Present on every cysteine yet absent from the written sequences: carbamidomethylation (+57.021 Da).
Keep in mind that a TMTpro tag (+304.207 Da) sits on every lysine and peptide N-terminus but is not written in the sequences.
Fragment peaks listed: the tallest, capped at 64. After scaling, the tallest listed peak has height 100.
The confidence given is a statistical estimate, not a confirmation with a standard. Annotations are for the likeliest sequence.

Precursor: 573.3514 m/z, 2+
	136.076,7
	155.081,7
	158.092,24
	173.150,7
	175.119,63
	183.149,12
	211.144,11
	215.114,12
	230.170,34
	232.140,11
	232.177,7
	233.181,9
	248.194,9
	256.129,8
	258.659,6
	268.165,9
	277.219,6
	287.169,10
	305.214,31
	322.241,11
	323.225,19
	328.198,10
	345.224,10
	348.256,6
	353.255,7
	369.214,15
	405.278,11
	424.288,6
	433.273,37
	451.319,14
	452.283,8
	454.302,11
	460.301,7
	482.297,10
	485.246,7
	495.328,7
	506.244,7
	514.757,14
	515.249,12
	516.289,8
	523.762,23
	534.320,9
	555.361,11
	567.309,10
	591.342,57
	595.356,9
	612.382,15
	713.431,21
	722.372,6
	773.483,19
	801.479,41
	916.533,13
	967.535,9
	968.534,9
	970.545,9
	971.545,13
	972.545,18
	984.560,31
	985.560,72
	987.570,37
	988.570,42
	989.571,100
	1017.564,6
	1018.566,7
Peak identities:
- y1-NH3, 158.09
- y1, 175.12
- y2-NH3, 215.11
- y2, 232.14
- internal TGP, 256.13
- internal GPL, 268.17
- whole tag, 305.21
- y3-NH3, 328.20
- y3, 345.22
- internal TGPL, 369.21
- a1, 405.28
- b1, 433.27
- b2, 534.32
- y5, 555.36
- b3, 591.34
- y6-NH3, 595.36
- y6, 612.38
- y7, 713.43
- a5, 773.48
- b5, 801.48
Candidate: QTGPLIGR, probability 99%
Modified residues: only the fixed ones | Calculated monoisotopic mass: 1144.6889 Da | Intensity explained: 38% | Bonds covered: 6 of 7 | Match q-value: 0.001 | Protein's organism: Rattus norvegicus | Neutral mass: 1144.688 Da | Stretches of unproven order: P4-L5

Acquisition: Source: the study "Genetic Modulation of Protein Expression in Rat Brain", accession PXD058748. Sample organism: Rattus norvegicus. Recorded for this sample: material: whole brain. Protein cleavage by trypsin. Which instrument and fragmentation? Orbitrap Fusion and HCD.